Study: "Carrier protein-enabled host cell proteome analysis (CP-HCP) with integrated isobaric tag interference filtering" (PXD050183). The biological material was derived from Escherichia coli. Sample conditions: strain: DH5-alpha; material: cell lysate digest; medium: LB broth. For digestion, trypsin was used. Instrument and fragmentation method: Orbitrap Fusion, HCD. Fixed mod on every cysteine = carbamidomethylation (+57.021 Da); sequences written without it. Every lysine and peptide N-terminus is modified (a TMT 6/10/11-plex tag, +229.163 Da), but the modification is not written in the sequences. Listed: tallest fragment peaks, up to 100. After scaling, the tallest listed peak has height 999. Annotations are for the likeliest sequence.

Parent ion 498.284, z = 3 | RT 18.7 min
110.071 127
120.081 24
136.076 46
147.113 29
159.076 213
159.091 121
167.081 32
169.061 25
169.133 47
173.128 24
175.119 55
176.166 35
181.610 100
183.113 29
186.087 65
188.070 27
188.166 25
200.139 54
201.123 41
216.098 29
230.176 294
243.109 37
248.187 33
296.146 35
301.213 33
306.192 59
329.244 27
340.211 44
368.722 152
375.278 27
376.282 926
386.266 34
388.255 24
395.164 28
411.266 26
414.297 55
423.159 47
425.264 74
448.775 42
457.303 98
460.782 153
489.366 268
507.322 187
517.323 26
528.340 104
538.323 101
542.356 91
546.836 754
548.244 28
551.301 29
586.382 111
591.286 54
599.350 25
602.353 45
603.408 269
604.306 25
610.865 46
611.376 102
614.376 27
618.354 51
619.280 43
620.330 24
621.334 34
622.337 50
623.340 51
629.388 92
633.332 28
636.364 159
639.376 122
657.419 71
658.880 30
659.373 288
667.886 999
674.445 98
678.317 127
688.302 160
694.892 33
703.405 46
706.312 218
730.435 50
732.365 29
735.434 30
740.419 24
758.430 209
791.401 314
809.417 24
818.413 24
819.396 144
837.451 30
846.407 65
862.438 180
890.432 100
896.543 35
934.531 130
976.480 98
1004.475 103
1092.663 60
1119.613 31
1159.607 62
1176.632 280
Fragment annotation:
b1: 329.244
y1: 376.282
b2: 386.266
b3: 457.303
y2: 507.322
b4: 528.340
b5-H2O: 611.376
y3-H2O: 618.354
b5: 629.388
y3: 636.364
a6: 730.435
y4: 735.434
b6-H2O: 740.419
b6: 758.430
Sequence: VGAATEVEMK
Assignment confidence: strong
Elemental formula: C59[13C]8H115N13[15N]2O20S
Calculated mass: 1491.8373 Da
Explained intensity: 20%
Cleavages seen: 9 of 9
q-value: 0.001
Protein match: Chaperonin GroEL (groEL, P0A6F7)
Taxon: Escherichia coli
Order taken from the database: none